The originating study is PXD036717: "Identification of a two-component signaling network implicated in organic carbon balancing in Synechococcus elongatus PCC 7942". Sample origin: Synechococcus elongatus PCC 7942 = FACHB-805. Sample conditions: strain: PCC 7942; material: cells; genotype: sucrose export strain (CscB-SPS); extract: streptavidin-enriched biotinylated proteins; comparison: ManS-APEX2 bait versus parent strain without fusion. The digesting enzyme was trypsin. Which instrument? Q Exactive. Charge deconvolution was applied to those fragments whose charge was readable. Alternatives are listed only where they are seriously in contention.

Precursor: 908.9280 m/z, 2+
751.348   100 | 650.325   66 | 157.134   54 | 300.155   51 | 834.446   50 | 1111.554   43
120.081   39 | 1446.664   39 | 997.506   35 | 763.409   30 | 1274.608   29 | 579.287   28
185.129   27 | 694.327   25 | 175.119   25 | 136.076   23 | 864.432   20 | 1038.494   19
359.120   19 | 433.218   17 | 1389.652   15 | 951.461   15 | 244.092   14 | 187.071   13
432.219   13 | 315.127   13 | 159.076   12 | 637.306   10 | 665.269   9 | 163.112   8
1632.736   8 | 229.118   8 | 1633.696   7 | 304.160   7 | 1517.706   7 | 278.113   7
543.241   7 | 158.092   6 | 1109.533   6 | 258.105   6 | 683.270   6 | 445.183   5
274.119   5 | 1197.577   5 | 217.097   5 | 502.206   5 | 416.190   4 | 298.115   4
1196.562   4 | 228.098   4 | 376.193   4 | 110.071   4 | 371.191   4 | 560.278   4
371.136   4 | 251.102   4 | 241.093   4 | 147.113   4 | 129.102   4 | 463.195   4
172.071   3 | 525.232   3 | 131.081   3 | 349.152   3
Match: AIDAGDYNYAIAFQER (firm)
Mods: none
Intensity explained: 67%
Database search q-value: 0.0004
From protein: Geranylgeranyl reductase (Synpcc7942_0385, Q31RA2)
Protein positions: 208-223
Protein's organism: Synechococcus elongatus
Neutral mass: 1815.841 Da
Marked peaks:
* 175.12 = y1
* 304.16 = y2
* 432.22 = y3
* 579.29 = y4
* 650.33 = y5
* 763.41 = y6
* 834.45 = y7
* 997.51 = y8
* 1111.55 = y9
* 1274.61 = y10
* 1389.65 = y11
* 1446.66 = y12
* 1517.71 = y13
* 1632.74 = y14
* 185.13 = b2
* 300.16 = b3
* 371.19 = b4
* 543.24 = b6
* 158.09 = y1-NH3
* 525.23 = b6-H2O
* 157.13 = a2
* 159.08 = internal-DA-CO
* 187.07 = internal-DA
* 229.12 = internal-ID
* 244.09 = internal-DAG
* 278.11 = internal-YN
* 349.15 = internal-NYA
* 359.12 = internal-DAGD
* 120.08 = immonium F
* 136.08 = immonium Y